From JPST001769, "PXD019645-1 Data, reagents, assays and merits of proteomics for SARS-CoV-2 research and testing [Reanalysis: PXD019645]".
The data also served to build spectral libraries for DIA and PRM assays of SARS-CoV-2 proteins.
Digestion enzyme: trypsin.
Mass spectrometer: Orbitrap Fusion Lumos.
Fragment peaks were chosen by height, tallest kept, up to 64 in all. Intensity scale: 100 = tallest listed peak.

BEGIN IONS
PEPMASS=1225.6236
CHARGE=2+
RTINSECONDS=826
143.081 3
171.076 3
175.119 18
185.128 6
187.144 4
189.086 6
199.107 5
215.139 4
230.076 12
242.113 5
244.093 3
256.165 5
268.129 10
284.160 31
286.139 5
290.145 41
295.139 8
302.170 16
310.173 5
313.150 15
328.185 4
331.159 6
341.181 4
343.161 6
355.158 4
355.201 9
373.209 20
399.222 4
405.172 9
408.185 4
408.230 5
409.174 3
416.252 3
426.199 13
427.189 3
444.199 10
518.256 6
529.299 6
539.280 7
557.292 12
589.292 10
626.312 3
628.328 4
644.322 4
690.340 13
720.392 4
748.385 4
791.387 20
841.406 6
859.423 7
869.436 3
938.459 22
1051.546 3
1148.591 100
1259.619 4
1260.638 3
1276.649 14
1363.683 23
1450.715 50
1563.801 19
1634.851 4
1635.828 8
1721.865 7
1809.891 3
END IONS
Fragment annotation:
175.119,y1
290.145,y2
405.172,y3
518.256,y4
589.292,y5
690.340,y6
791.387,y7
938.459,y8
1051.546,y9
1148.591,y10
1276.649,y11
1363.683,y12
1450.715,y13
1563.801,y14
1721.865,y16
189.086,b2
302.170,b3
373.209,b4
1259.619,y11-NH3
171.076,b2-H2O
284.160,b3-H2O
355.201,b4-H2O
869.436,b10-H2O
143.081,internal AA
185.128,internal IA
187.144,internal TI-CO
199.107,internal PT
215.139,internal TI
256.165,internal IAA
268.129,internal PTS-H2O
286.139,internal PTS
295.139,internal SQP-H2O
313.150,internal SQP
341.181,internal AAPT
557.292,internal PTSSAL
Rank 1: STIAAPTSSALSSQPIFTTAIDDR 0.99
PTMs: none
Calculated monoisotopic mass: 2449.2336 Da
Precursor error: -0.4 ppm
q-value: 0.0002
Order taken from the database: S1-T2, A5-S8, S9-A10